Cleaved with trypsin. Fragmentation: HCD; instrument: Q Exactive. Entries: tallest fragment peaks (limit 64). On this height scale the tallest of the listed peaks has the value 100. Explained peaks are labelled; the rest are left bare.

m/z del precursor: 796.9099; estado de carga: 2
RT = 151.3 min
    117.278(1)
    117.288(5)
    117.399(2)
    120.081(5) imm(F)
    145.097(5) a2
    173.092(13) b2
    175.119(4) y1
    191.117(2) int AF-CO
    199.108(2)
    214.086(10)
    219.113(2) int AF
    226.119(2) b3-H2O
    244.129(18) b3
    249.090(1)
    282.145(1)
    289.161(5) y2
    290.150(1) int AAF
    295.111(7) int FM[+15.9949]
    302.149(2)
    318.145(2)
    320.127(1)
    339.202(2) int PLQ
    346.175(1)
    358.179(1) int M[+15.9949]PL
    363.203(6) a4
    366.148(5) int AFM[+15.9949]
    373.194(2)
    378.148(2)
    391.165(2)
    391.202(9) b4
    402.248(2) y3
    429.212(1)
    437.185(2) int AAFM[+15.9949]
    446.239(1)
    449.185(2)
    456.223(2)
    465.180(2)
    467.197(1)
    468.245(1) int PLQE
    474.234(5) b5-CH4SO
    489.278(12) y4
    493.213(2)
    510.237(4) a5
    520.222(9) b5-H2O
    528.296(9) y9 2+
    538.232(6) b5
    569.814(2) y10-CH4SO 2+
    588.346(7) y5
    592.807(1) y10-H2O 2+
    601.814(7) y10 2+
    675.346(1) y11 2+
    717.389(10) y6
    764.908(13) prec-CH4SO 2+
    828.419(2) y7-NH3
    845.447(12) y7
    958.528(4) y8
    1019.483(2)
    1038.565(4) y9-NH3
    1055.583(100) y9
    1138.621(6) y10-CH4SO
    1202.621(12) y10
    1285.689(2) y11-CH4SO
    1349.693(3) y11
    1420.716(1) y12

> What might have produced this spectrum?
TAAFM[+15.9949]PLQEVSINR
Confidence: 0.99

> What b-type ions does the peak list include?
b2, b3, b4 and b5.

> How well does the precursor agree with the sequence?
Calculated m/z 796.9087 implies an error of +1.5 ppm.

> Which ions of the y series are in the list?
y1, y2, y3, y4, y5, y6, y7, y8, y9, y10, y11 and y12.